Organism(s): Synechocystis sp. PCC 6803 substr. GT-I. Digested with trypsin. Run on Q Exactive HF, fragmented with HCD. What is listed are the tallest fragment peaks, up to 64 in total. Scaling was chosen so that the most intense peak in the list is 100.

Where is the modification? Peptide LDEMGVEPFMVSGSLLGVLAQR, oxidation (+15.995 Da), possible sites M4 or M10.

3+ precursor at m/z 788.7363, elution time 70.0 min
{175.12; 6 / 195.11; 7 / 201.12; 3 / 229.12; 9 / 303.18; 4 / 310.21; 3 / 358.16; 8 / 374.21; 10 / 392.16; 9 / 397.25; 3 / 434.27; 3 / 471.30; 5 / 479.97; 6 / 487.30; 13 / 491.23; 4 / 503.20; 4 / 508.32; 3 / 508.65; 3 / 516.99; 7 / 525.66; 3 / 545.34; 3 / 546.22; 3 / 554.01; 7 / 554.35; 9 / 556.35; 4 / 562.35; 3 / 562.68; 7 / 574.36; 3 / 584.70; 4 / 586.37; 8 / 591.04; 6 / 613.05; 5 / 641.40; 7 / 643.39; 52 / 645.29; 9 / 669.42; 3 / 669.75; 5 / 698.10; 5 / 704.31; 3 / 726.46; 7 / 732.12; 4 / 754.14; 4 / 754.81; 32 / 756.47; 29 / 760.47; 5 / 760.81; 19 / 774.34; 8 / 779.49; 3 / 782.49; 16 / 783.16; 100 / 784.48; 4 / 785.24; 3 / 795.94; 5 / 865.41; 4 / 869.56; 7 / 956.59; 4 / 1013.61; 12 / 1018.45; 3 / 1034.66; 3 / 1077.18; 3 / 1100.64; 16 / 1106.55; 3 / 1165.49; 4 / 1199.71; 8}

M10 bears the modification, and the peptide is LDEMGVEPFM[Oxidation]VSGSLLGVLAQR. Compatible with b6+ at 645.29, b7+ at 774.34 and y15++ at 795.94: M10. Not compatible: M4.

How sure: confident
What each peak is:
y1+: 175.12
a2+: 201.12
b2+: 229.12
y2+: 303.18
b3+: 358.16
y3+: 374.21
int(PFM[Oxidation]): 392.16
y4+: 487.30
int(PFM[Oxidation]V): 491.23
b5+: 546.22
y5+: 586.37
y6+: 643.39
b6+: 645.29
y7+: 756.47
b7+: 774.34
y15++: 795.94
y8+: 869.56
y9+: 956.59
y10+: 1013.61
b9+: 1018.45
y11+: 1100.64
b10+: 1165.49
y12+: 1199.71